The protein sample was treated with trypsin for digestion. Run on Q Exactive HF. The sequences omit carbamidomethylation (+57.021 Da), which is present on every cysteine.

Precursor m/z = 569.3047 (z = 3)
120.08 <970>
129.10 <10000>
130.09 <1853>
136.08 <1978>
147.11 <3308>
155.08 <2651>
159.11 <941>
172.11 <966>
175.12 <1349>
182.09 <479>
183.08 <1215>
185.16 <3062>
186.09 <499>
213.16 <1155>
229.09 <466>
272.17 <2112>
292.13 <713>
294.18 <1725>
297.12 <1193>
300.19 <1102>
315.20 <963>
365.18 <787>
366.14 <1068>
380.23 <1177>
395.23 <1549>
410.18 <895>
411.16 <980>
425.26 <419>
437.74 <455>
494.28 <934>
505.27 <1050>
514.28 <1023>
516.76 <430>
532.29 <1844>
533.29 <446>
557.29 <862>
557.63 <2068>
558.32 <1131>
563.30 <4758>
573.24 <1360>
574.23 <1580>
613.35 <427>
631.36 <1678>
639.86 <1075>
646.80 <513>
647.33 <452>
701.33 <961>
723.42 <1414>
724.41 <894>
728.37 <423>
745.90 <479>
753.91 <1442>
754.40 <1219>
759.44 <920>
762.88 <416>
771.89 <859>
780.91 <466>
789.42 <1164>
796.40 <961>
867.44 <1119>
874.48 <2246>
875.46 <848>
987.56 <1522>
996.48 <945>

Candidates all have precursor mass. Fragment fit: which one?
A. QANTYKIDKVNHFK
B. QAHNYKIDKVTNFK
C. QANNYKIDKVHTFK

Best fit: C
The b and y ion matches total 4 for A, 4 for B and 14 for C.

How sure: high, 99%
Fragment ions: {"y(1)": 147.11, "y(2)": 294.18, "y(3)": 395.23, "y(4)": 532.29, "y(5)": 631.36, "y(6)": 759.44, "y(6)++": 380.23, "y(7)": 874.48, "y(7)++": 437.74, "y(8)": 987.56, "y(8)++": 494.28, "y(10)++": 639.86, "y(12)++": 753.91, "y(13)++": 789.42, "y(1)-H2O": 129.10, "y(1)-NH3": 130.09, "y(4)-H2O": 514.28, "y(5)-H2O": 613.35, "y(13)-NH3++": 780.91, "b(2)-H2O": 182.09, "b(2)-NH3": 183.08, "b(3)-NH3": 297.12, "b(4)-H2O": 410.18, "b(4)-NH3": 411.16, "b(5)-H2O": 573.24, "b(5)-NH3": 574.23, "b(6)-H2O": 701.33, "b(11)-H2O++": 647.33, "b(13)-NH3++": 771.89, "a(2)": 172.11, "precursor-H2O+++": 563.30, "internal AN": 186.09, "internal NN": 229.09, "imm(F)": 120.08, "imm(Y)": 136.08}